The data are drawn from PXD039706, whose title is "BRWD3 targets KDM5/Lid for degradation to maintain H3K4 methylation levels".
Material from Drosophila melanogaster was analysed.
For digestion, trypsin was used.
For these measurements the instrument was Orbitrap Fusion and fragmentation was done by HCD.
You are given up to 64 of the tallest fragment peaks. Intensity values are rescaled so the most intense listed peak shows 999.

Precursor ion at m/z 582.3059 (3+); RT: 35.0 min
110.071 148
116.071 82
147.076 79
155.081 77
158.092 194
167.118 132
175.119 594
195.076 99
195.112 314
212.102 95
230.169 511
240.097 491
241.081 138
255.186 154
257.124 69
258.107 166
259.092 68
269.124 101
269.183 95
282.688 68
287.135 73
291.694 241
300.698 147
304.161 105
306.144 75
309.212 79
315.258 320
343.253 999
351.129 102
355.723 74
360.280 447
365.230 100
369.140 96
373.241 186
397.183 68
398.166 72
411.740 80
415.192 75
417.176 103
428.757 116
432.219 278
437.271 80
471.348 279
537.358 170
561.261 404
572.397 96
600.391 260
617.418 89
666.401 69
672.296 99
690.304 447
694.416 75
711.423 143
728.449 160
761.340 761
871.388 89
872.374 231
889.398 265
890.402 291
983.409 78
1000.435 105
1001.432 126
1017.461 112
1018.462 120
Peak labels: 158.092 y1-17 | 175.119 y1 | 230.169 cleaved tag | 240.097 int(EQ-18) | 241.081 int(EE-18) | 257.124 int(QQ) | 258.107 int(EQ) | 259.092 int(EE) | 287.135 y2-17 | 291.694 b3-18^2 | 300.698 b3^2 | 304.161 y2 | 355.723 b4-18^2 | 415.192 y3-17 | 428.757 b5^2 | 432.219 y3 | 471.348 b2 | 561.261 y4 | 572.397 a3 | 600.391 b3 | 672.296 y5-18 | 690.304 y5 | 711.423 b4-17 | 728.449 b4 | 761.340 y6 | 871.388 y7-18 | 872.374 y7-17 | 889.398 y7 | 890.402 y7 isotope | 1000.435 y8-17 | 1001.432 y8-17 isotope | 1017.461 y8 | 1018.462 y8 isotope
Top hit: LK(tmt)EQQQAEEQER [99%]
PTMs: a TMT 6/10/11-plex tag on K2; Chemical formula: C69[13C]4H122N21[15N]O27; Precursor mass error: +0.3 ppm; Bonds covered: 10 of 11